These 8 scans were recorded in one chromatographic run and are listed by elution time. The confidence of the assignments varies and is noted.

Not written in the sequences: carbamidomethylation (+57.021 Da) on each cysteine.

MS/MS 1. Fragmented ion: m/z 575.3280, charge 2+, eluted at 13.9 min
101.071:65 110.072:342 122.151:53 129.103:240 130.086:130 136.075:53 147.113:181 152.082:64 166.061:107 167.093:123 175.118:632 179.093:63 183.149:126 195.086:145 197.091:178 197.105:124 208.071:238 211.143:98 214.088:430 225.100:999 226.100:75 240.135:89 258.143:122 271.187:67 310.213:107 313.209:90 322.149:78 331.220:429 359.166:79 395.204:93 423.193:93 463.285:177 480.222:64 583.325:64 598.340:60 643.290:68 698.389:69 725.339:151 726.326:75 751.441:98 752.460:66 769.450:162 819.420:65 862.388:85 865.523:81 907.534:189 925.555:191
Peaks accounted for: y_1 175.118; y_2 331.220; y_8 925.555; y_8^2 463.285; b_2 225.100; b_3 322.149; b_8 819.420; y_2-18 313.209; y_5-18 598.340; y_6-17 698.389; y_8-18 907.534; a_2 197.105; internal-PI-28 183.149; internal-PI 211.143; internal-PIV 310.213; immonium H 110.072
Candidate: SHPIVAVDRR
Estimated probability: 90%
PTMs: none; Formula: C49H84N18O14; Calculated monoisotopic mass: 1148.6414 Da; Observed mass: 1148.641 Da

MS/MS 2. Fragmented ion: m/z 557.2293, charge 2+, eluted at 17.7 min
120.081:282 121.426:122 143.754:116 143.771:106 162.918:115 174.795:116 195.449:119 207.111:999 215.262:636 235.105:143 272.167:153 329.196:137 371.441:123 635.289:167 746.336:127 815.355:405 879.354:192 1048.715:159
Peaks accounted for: y_2 272.167; y_5 635.289; y_7 879.354; b_2 235.105; y_7-64 815.355; a_2 207.111; immonium F 120.081
Candidate: SFDEM[+15.9949]DTPR
Estimated probability: 90%
PTMs: oxidation on M5; Formula: C45H68N12O19S; Calculated monoisotopic mass: 1112.4444 Da; Observed mass: 1112.444 Da

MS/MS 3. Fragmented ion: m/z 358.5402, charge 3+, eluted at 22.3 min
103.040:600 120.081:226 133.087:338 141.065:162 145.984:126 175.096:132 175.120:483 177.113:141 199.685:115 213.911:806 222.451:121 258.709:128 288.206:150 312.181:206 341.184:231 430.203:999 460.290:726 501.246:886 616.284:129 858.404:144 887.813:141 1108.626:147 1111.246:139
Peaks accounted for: y_1 175.120; y_2 288.206; y_4 460.290; b_4 430.203; b_5 501.246
Candidate: SRADALTAIR
Estimated probability: 99%
PTMs: none; Formula: C44H80N16O15; Calculated monoisotopic mass: 1072.5989 Da; Observed mass: 1072.599 Da

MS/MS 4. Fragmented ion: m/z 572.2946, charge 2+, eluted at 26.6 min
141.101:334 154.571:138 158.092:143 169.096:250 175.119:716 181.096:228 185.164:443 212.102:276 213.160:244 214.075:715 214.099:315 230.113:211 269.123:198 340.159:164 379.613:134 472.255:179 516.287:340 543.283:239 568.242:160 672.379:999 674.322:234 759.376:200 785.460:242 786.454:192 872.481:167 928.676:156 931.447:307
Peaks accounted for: y_1 175.119; y_4 472.255; y_5 543.283; y_6 674.322; y_8 931.447; b_2 213.160; y_1-17 158.092; a_2 185.164
Candidate: IVEQMAPAER
Estimated probability: 99%
PTMs: none; Formula: C48H82N14O16S; Calculated monoisotopic mass: 1142.5754 Da; Observed mass: 1142.575 Da

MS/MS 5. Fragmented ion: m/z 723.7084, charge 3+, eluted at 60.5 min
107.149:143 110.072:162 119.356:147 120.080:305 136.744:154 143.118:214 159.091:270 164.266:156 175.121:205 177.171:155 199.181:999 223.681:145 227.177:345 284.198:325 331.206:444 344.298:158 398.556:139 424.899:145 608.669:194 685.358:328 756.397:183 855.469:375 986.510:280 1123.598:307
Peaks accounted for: y_1 175.121; y_3 331.206; y_7 685.358; y_8 756.397; y_9 855.469; y_10 986.510; b_2 227.177; b_3 284.198; a_2 199.181; immonium H 110.072; immonium F 120.080
Candidate: LLGAGITSDAFHMVAPAADGVR
Estimated probability: 90%
PTMs: none; Formula: C95H153N27O29S; Calculated monoisotopic mass: 2168.1048 Da; Observed mass: 2168.103 Da

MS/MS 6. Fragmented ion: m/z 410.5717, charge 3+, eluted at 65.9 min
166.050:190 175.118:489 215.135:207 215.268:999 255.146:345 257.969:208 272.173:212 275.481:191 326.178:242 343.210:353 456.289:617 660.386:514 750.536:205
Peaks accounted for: y_1 175.118; y_2 272.173; y_3 343.210; y_4 456.289; y_6 660.386; y_2-17 255.146
Candidate: GGQTLIGFLAPR
Estimated probability: 90%
PTMs: none; Formula: C56H92N16O15; Calculated monoisotopic mass: 1228.6928 Da; Observed mass: 1228.693 Da

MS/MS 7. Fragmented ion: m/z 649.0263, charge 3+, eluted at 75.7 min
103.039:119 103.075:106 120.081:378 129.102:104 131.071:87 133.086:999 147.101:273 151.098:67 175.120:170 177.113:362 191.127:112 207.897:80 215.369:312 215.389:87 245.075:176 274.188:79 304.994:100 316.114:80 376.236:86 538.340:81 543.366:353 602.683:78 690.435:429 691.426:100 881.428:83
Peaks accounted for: y_1 175.120; y_2 274.188; y_5 543.366; y_6 690.435; internal-DEA 316.114; immonium F 120.081
Candidate: LSGVDEALIDEIFGVLVR
Estimated probability: 60%
Next best: anything else - 40%
Observed mass: 1944.057 Da

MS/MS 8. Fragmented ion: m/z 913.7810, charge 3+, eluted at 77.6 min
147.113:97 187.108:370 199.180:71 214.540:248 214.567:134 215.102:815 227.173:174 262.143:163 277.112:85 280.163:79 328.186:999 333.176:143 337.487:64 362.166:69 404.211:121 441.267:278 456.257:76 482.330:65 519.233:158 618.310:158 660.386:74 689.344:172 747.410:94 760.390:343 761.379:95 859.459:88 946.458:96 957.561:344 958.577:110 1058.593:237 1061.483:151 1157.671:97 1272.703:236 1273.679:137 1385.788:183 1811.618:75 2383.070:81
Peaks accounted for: y_1 147.113; y_2 262.143; y_3 333.176; y_4 404.211; y_5 519.233; y_6 618.310; y_7 689.344; y_8 760.390; y_9 859.459; b_2 215.102; b_3 328.186; b_4 441.267; a_2 187.108; internal-IL-28 199.180; internal-IL 227.173
Candidate: DVILESAITTIMDFEDSVAAVDAADK
Estimated probability: 90%
PTMs: none; Formula: C118H191N27O45S; Calculated monoisotopic mass: 2738.3208 Da; Observed mass: 2738.321 Da

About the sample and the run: The analysed material came from Mycobacterium tuberculosis. The sample: material: cells; medium: Middlebrook 7H9 with OADC; extract: whole-cell lysate, in-gel trypsin digest. The proteins were cleaved with trypsin. Instrument for these spectra: Q Exactive.